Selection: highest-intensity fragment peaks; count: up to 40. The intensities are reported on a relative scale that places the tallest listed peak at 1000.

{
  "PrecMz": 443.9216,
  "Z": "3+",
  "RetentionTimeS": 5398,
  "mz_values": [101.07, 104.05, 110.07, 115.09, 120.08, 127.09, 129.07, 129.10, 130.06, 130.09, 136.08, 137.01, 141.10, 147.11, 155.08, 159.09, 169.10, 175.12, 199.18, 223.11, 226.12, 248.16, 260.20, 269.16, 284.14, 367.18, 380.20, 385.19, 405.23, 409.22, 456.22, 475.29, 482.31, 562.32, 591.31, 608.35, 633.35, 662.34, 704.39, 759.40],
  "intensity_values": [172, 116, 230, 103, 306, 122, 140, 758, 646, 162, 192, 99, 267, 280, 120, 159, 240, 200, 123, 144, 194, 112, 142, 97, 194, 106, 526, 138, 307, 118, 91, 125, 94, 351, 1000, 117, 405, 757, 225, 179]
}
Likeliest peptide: KIPWTAASSQLK
Est. probability: 99%
Theoretical neutral mass: 1328.7452 Da | Error: -1.7 ppm | Share of listed intensity explained: 29% | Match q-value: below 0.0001 | Observed mass: 1328.743 Da | Order not fixed by the main ion series: K1-T5, S9-Q10
Peaks accounted for:
129.10: y1-18
633.35: y6
562.32: y5
147.11: y1
704.39: y7
101.07: imm(Q)
130.09: y1-17
159.09: imm(W)
260.20: y2
475.29: y4
608.35: b5-18
Likely co-fragmented peptide: AGPAWMVR/2 at m/z 444.23, with b2 129.07, y1 175.12, b3 226.12, y3 405.23, y4 591.31, y5 662.34, y6 759.40

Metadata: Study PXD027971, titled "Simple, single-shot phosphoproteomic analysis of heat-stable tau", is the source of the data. The study's record names Macaca mulatta and Rattus norvegicus. Recorded for this sample: material: dorsolateral prefrontal cortex; time: 25.3 years of age; age group: aged; extract: heat-stable fraction, total lysate (unenriched). Peptides were produced with trypsin as the protease. Tandem mass spectra were obtained on Q Exactive.